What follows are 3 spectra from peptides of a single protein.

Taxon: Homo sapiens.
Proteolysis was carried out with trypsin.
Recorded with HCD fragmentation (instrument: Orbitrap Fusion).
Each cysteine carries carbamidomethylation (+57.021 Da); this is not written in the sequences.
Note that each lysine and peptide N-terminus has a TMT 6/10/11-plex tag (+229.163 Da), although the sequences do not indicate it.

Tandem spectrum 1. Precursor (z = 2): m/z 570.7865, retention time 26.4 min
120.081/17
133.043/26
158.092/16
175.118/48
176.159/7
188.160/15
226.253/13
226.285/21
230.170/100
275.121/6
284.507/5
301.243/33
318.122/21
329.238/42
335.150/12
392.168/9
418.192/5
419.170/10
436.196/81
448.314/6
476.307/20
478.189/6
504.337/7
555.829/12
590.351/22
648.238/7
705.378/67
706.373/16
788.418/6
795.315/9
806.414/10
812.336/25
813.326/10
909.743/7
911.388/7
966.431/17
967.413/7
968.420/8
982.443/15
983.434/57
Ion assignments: 175.118 -> y(1), 335.150 -> y(2), 436.196 -> y(3), 812.336 -> y(6), 329.238 -> b(1), 476.307 -> b(2), 590.351 -> b(3), 705.378 -> b(4), 806.414 -> b(5), 158.092 -> y(1)-NH3, 318.122 -> y(2)-NH3, 418.192 -> y(3)-H2O, 419.170 -> y(3)-NH3, 648.238 -> y(5)-NH3, 795.315 -> y(6)-NH3, 788.418 -> b(5)-H2O, 301.243 -> a(1), 448.314 -> a(2), 120.081 -> imm F, 133.043 -> imm C(cam), 230.170 -> tag ion
Proposed sequence: VFNDTCR (very high)

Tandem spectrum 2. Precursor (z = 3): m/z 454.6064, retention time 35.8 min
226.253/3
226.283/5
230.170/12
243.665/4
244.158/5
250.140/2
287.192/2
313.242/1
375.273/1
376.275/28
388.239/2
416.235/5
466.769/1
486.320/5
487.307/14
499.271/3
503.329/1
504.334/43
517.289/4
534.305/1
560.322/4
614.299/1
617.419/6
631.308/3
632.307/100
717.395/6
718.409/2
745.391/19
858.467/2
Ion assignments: 376.275 -> y(1), 504.334 -> y(2), 617.419 -> y(3), 287.192 -> b(1), 416.235 -> b(2), 632.307 -> b(4), 745.391 -> b(5), 858.467 -> b(6), 486.320 -> y(2)-H2O, 487.307 -> y(2)-NH3, 244.158 -> y(2)-NH3 2+, 499.271 -> b(3)-H2O, 614.299 -> b(4)-H2O, 388.239 -> a(2), 717.395 -> a(5), 230.170 -> tag ion
Proposed sequence: GETDLIQK (very high)

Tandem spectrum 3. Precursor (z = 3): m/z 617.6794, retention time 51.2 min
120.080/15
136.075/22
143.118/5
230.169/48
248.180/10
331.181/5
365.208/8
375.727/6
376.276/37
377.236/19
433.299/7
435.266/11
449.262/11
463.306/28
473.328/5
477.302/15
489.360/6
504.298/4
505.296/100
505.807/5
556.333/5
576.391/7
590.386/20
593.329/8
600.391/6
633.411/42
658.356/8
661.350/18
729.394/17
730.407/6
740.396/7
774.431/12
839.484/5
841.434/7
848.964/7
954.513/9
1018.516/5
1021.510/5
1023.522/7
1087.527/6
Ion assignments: 376.276 -> y(1), 463.306 -> y(2), 576.391 -> y(3), 633.411 -> y(4), 661.350 -> b(4), 774.431 -> b(5), 1018.516 -> b(7), 729.394 -> y(12)-NH3 2+, 839.484 -> b(6)-CH4SO, 954.513 -> b(7)-CH4SO, 1087.527 -> b(8)-H2O, 230.169 -> tag ion
Proposed sequence: M(+15.99)LNGLEDSIGLSK (very high)

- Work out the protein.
  Leucine-rich PPR motif-containing protein, mitochondrial (LRPPRC, P42704).

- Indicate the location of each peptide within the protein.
  VFNDTCR (108-114), GETDLIQK (869-876), MLNGLEDSIGLSK (1164-1176).

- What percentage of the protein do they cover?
  Sequence coverage is 2% (28 of 1394 residues).